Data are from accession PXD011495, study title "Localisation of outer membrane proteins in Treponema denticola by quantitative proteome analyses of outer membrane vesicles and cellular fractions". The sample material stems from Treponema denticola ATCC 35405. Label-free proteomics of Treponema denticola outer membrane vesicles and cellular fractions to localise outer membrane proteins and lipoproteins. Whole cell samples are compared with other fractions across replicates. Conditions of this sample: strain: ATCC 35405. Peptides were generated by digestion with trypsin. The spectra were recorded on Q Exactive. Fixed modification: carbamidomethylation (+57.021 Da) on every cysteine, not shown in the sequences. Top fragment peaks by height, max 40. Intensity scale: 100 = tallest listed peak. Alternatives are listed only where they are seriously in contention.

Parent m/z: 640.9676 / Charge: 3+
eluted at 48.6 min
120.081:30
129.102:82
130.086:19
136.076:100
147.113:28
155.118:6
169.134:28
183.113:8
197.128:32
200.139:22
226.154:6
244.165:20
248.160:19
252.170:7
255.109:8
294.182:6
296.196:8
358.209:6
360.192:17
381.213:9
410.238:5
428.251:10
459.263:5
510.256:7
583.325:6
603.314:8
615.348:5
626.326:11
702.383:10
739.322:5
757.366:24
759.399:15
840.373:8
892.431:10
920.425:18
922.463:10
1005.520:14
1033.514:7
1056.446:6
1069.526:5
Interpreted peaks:
- imm. F, 120.08
- y1-H2O+, 129.10
- y1-NH3+, 130.09
- imm. Y, 136.08
- y1+, 147.11
- y2+, 294.18
- int(PVY), 360.19
- y3+, 381.21
- int(PVYV), 459.26
- y4+, 510.26
- b5+, 603.31
- b6+, 702.38
- y6+, 739.32
- y7+, 840.37
- y9+, 1056.45
Top hit: DKPVYVYSETNDESFK
Certainty: secure, 99%
Modified residues: none
Elemental formula: C86H125N19O31
Monoisotopic mass: 1919.8789 Da
Share of listed intensity explained: 52%
Cleavages seen: 9 of 15
From protein: Rhodanese-like domain protein (TDE_0839, Q73PG0)
Position in protein: 85-100
Organism: Treponema denticola
Observed mass: 1919.881 Da
Residues whose order the peaks leave open: D1-Y5, S8-E9, N11-D12